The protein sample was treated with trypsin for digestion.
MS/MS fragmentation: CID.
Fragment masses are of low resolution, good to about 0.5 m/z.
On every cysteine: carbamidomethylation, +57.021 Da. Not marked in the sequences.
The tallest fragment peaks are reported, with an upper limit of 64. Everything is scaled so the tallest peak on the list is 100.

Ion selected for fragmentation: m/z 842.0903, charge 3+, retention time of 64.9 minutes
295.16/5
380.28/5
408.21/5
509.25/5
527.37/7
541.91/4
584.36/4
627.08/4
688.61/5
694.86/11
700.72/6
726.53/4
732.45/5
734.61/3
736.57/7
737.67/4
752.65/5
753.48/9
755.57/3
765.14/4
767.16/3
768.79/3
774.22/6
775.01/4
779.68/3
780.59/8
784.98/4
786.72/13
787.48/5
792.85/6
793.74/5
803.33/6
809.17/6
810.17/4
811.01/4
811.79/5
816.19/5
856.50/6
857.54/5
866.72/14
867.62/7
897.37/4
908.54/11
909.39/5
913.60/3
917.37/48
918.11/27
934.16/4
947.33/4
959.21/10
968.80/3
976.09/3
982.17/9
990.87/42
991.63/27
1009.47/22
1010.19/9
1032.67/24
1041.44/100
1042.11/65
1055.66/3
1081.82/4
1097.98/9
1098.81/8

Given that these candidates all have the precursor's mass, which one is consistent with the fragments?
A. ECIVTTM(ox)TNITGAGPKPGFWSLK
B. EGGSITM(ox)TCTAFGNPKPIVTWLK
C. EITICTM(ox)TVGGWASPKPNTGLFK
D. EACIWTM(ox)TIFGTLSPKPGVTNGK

B, which is EGGSITM(ox)TCTAFGNPKPIVTWLK.

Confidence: 0.99
Fragment matches: y18^3+ at 694.86, y14^2+ at 786.72, y7 at 856.50, y15^2+ at 866.72, y16^2+ at 917.37, y17^2+ at 990.87, y18^2+ at 1041.44, y9 at 1081.82, y19^2+ at 1097.98